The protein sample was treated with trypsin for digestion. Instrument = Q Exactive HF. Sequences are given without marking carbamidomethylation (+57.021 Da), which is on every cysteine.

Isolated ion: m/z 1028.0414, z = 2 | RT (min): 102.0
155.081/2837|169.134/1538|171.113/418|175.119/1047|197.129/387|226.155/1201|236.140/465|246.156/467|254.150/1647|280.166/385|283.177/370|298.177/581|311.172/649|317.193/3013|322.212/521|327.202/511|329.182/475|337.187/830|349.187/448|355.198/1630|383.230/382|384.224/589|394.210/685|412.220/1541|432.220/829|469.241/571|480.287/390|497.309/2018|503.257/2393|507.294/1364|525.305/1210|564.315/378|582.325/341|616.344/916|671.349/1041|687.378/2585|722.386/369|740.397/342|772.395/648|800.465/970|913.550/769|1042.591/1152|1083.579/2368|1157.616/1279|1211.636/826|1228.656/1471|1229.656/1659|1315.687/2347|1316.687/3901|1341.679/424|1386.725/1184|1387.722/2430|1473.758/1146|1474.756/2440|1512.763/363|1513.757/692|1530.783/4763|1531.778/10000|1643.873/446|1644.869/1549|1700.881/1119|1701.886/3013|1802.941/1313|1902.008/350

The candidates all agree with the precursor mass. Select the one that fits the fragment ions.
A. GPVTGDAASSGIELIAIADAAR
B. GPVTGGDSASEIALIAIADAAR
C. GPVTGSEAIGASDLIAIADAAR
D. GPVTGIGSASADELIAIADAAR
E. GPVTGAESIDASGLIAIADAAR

GPVTGIGSASADELIAIADAAR, candidate D. b and y ions matched in the spectrum: 16 for A, 16 for B, 15 for C, 25 for D and 16 for E.

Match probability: 99%
Peak labels:
  155.081 b2
  169.134 internal-PV-CO
  171.113 internal-GI
  175.119 y1
  197.129 internal-PV
  226.155 a3
  236.140 b3-H2O
  246.156 y2
  254.150 b3
  280.166 internal-PVT-H2O
  298.177 internal-PVT
  317.193 y3
  327.202 a4
  329.182 internal-TGIG
  337.187 b4-H2O
  355.198 b4
  384.224 a5
  394.210 b5-H2O
  412.220 b5
  432.220 y4
  497.309 a6
  503.257 y5
  507.294 b6-H2O
  525.305 b6
  564.315 b7-H2O
  582.325 b7
  616.344 y6
  687.378 y7
  722.386 b9-H2O
  740.397 b9
  800.465 y8
  913.550 y9
  1042.591 y10
  1157.616 y11
  1211.636 y12-NH3
  1228.656 y12
  1229.656 y12+i
  1315.687 y13
  1386.725 y14
  1473.758 y15
  1512.763 y16-H2O
  1513.757 y16-NH3
  1530.783 y16
  1643.873 y17
  1700.881 y18